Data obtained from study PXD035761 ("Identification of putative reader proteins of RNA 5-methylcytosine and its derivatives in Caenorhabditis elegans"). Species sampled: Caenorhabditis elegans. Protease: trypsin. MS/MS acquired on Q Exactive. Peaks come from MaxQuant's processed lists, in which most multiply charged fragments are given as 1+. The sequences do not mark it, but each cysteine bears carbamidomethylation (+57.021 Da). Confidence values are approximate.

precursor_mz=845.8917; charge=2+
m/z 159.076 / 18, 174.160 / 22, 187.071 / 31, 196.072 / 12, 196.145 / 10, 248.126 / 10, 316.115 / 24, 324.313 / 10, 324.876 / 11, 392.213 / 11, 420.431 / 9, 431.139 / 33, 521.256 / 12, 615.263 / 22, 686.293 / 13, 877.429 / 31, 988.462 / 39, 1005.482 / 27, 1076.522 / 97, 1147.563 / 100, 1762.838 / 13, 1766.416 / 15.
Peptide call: DAEDLAAQLDQETSGK, confident, 99%
Precursor error: -0.3 ppm; Matched intensity: 80%; Bond coverage: 9 of 15; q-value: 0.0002; Protein: Myosin-4 (unc-54, P02566); Measured neutral mass: 1689.769 Da; Order taken from the database: D1-A2, L9-Q11, T13-K16
Assignments:
* 159.076 = a(2)
* 187.071 = b(2)
* 316.115 = b(3)
* 392.213 = y(4)
* 431.139 = b(4)
* 521.256 = y(5)
* 615.263 = b(6)
* 686.293 = b(7)
* 877.429 = y(8)
* 988.462 = y(9)-NH3
* 1005.482 = y(9)
* 1076.522 = y(10)
* 1147.563 = y(11)